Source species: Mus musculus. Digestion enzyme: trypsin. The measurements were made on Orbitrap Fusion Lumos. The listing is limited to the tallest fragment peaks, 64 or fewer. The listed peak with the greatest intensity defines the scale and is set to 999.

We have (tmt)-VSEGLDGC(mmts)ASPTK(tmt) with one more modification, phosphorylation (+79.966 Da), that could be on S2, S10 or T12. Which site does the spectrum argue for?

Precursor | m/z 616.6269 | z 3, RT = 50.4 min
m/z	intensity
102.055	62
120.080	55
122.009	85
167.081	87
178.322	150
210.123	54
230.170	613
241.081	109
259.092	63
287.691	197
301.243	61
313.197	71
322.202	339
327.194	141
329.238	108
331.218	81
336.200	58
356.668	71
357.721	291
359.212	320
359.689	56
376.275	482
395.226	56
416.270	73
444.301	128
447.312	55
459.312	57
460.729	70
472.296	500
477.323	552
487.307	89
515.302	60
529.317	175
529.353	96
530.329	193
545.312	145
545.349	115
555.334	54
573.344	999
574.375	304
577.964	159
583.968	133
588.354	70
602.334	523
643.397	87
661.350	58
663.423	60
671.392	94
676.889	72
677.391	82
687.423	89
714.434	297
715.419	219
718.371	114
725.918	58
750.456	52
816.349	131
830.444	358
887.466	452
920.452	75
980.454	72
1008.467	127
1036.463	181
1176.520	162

The assignment to S10 agrees with y3 2+ at 287.691, y2 at 477.323 and y3 at 574.375, while the assignment to T12 does not. The signal assigned to b4 at 602.334, b6 at 830.444 and b7 at 887.466 is compatible with S10 and not with S2. The modification lies on S10, hence (tmt)-VSEGLDGC(mmts)AS(ph)PTK(tmt).

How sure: very strong
Peaks accounted for: 376.28 [y1], 477.32 [y2], 574.38 [y3], 287.69 [y3 2+], 329.24 [b1], 416.27 [b2], 545.31 [b3], 602.33 [b4], 715.42 [b5], 830.44 [b6], 887.47 [b7], 1036.46 [b8], 459.31 [y2-H2O], 643.40 [y4-H3PO4], 322.20 [y4-H3PO4 2+], 714.43 [y5-H3PO4], 357.72 [y5-H3PO4 2+], 920.45 [y7-H3PO4], 460.73 [y7-H3PO4 2+], 1176.52 [b10-H3PO4], 301.24 [a1], 687.42 [a5], 1008.47 [a8], 583.97 [prec-H3PO4 3+], 102.06 [immonium E], 230.17 [tag ion]